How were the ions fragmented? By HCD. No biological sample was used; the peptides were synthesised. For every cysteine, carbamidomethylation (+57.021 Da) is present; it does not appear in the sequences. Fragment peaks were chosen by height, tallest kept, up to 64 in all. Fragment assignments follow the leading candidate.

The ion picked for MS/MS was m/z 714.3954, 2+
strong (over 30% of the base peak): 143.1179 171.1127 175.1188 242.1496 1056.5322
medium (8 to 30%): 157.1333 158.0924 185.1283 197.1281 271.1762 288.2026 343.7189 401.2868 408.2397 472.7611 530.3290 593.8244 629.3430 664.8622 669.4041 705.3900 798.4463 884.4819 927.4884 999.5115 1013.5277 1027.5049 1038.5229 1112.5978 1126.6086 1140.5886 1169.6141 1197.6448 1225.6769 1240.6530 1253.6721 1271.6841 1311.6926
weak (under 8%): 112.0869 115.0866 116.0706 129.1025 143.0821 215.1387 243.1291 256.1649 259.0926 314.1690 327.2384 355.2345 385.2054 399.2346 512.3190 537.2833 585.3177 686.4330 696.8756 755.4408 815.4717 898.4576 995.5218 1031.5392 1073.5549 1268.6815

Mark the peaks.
{"y1": 175.12, "b2": 171.11, "b3": 242.15, "y8-NH3": 1056.53, "a2": 143.12, "y6++": 408.24, "y7-NH3": 927.49, "y3": 401.29, "y7++": 472.76, "a11": 1225.68, "y11++": 664.86, "y10-NH3": 1240.65, "y9-NH3": 1169.61, "y4": 530.33, "y10++": 629.34, "y6-NH3": 798.45, "b11": 1253.67, "internal AL-CO": 157.13, "b10": 1140.59, "y5-NH3": 669.40, "b9": 1027.50, "y11-NH3": 1311.69, "a10": 1112.60, "internal AL": 185.13, "precursor-H2O++": 705.39, "y2": 288.20, "a9": 999.51, "y1-NH3": 158.09, "y9++": 593.82, "y2-NH3": 271.18, "imm R-NH3": 112.09, "b8": 898.46, "a4": 327.24, "y4-H2O": 512.32, "internal AAL": 256.16, "internal AA-CO": 115.09, "y5": 686.43, "y8++": 537.28, "b4": 355.23, "internal ALE": 314.17, "y8": 1073.55, "y6-H2O++": 399.23, "internal AALE": 385.21, "y6": 815.47, "internal EE": 259.09, "internal AA": 143.08}

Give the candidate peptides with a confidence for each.
1. VAALEEERELLR (99%)

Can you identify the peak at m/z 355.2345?
At m/z 355.2345: b4, corresponding to the first 4 residues (VAAL), charge 1+.

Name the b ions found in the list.
b2, b3, b4, b8, b9, b10 and b11.

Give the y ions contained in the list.
y1, y2, y3, y4, y5, y6, y7, y8, y9, y10 and y11.

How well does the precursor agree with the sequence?
Calculated m/z 714.3963 implies an error of -1.2 ppm.